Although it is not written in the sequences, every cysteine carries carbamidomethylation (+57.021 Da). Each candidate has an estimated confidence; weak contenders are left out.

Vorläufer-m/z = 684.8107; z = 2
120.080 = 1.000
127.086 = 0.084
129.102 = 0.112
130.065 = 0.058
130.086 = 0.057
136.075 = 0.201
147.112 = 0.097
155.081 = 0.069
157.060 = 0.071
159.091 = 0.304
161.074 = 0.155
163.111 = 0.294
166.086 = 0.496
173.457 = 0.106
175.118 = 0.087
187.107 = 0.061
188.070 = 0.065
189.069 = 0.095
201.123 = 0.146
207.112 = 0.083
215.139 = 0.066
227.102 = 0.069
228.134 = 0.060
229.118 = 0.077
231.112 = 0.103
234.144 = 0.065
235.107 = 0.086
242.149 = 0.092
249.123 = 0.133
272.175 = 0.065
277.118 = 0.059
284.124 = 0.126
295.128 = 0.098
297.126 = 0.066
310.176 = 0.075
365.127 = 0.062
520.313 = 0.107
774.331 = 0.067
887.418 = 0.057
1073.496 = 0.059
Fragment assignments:
166.086 y1
297.126 y2
155.081 b2
284.124 b3
774.331 b7
887.418 b8
127.086 a2
120.080 imm. F
Plausible peptides:
  GPEFLDDLQGMF [99%]
Formula: C62H89N13O20S; Calculated mass: 1367.6068 Da; Precursor mass error: +0.1 ppm; Intensity explained: 38%; Bonds covered: 6 of 11; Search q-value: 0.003; Protein match: Asparagine synthetase B [glutamine-hydrolyzing] (asnB, P22106); Species: Escherichia coli; Measured neutral mass: 1367.607 Da; Order not fixed by the main ion series: G1-P2, F4-D7, Q9-G10

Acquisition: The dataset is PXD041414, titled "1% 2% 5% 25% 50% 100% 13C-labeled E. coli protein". Taxonomy: Escherichia coli. Sample conditions: material: cells; medium: M9 minimal medium with glucose; extract: TCA-acetone protein extract, FASP tryptic digest; treatment: 13C-glucose labelling; dose: 5% 13C atom abundance. Digestion was done with trypsin. Setup: Orbitrap Fusion, HCD.